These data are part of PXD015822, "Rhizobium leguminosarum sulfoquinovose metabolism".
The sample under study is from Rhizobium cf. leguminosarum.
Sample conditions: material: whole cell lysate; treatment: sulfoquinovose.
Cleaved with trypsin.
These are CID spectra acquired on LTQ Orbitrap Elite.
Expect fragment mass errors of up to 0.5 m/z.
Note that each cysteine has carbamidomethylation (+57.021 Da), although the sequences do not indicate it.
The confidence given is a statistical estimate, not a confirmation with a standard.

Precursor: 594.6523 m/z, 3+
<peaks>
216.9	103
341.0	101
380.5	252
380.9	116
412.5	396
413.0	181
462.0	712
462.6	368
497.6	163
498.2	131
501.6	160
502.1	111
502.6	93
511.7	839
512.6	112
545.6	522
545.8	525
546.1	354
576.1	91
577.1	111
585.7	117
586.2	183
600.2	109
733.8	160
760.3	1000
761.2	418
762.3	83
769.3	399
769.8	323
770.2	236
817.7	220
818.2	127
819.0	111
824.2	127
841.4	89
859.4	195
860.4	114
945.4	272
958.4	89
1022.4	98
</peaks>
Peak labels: 380.5 = y8²⁺, 412.5 = b7²⁺, 462.0 = b8²⁺, 511.7 = b9²⁺, 545.8 = y16³⁺, 576.1 = y6, 733.8 = y14²⁺, 760.3 = y8, 761.2 = y8+i, 769.3 = y15²⁺, 817.7 = y16²⁺, 824.2 = b7, 859.4 = y9, 860.4 = y9+i, 958.4 = y10, 1022.4 = b9
ID: FPAEEIHVVPSATIGSK (high)
Mods: none | Monoisotopic mass: 1780.9359 Da | Precursor mass error: -0.5 ppm | Cleavages seen: 7 of 16 | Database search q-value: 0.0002 | Residues whose order the peaks leave open: E4-H7, P10-S11, A12-K17